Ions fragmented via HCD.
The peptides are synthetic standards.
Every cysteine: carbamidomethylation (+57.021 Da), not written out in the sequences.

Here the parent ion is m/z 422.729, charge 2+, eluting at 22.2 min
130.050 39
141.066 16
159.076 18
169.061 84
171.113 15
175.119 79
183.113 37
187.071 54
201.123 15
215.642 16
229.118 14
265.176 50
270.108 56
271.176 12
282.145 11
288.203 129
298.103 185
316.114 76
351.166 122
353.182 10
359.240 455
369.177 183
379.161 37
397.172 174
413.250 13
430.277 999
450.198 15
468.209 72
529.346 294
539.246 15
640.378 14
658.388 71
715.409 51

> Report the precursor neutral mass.
Mass (neutral) 843.443 Da, computed as (m/z − 1.00728) × 2.

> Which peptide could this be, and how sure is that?
EGEVAALR
Est. probability: 99%

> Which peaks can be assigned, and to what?
175.119 = y1, 288.203 = y2, 359.240 = y3, 430.277 = y4, 215.642 = y4 2+, 529.346 = y5, 265.176 = y5 2+, 658.388 = y6, 715.409 = y7, 187.071 = b2, 316.114 = b3, 271.176 = y2-NH3, 413.250 = y4-NH3, 640.378 = y6-H2O, 169.061 = b2-H2O, 298.103 = b3-H2O, 397.172 = b4-H2O, 468.209 = b5-H2O, 539.246 = b6-H2O, 159.076 = a2, 171.113 = int. VA, 201.123 = int. EV-CO, 229.118 = int. EV

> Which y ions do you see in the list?
y1, y2, y3, y4, y5, y6 and y7.

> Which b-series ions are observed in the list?
b2 and b3.

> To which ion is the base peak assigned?
The ion y4 accounts for m/z 430.277: the last 4 residues (AALR), charge 1+.

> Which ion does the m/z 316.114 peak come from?
At m/z 316.114 the ion is b3, which denotes the first 3 residues (EGE), charge 1+.